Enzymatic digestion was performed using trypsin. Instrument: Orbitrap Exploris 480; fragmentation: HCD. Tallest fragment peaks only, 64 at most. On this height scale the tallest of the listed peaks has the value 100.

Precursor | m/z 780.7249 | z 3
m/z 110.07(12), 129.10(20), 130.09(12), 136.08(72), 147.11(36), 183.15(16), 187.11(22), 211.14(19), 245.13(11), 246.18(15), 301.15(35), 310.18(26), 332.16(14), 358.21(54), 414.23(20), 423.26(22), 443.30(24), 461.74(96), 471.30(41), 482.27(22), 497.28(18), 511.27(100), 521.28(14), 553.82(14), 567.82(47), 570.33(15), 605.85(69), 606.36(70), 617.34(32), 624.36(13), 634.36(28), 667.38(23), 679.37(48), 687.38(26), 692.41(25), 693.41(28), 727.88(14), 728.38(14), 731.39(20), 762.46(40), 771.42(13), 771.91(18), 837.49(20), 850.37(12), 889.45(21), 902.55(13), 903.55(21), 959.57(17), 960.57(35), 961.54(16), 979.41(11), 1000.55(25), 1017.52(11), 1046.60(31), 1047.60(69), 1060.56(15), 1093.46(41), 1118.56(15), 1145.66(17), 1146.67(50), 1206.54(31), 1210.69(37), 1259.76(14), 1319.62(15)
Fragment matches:
| m/z | ion |
|---|---|
| 850.37 | y7 |
| 979.41 | y8 |
| 1093.46 | y9 |
| 1206.54 | y10 |
| 1319.62 | y11 |
| 461.74 | b8^2 |
| 511.27 | b9^2 |
| 567.82 | b10^2 |
| 624.36 | b11^2 |
| 110.07 | imm. H |
Match: RLVDVSHDVIINEEDC[Carbamidomethyl]GTLR [fairly high, 90%]
PTMs: carbamidomethylation on C16 | Monoisotopic mass: 2339.1540 Da | Mass error: -0.5 ppm | Matched intensity: 21% | Cleavages seen: 6 of 19 | Protein: DNA-directed RNA polymerase subunit beta' (rpoC, A0A139L2T7) | Protein positions: 800-819 | Protein's organism: Bacteroides intestinalis | Neutral mass: 2339.153 Da | Order not fixed by the main ion series: R1-D8, E14-R20
Likely also present: ATGAIVSGPIPLPTHK (2+, m/z 779.94): y1 147.11, b4 301.15, b5 414.23, y4 482.27, y6 692.41, y8 902.55, y9 959.57, y10 1046.60, y11 1145.66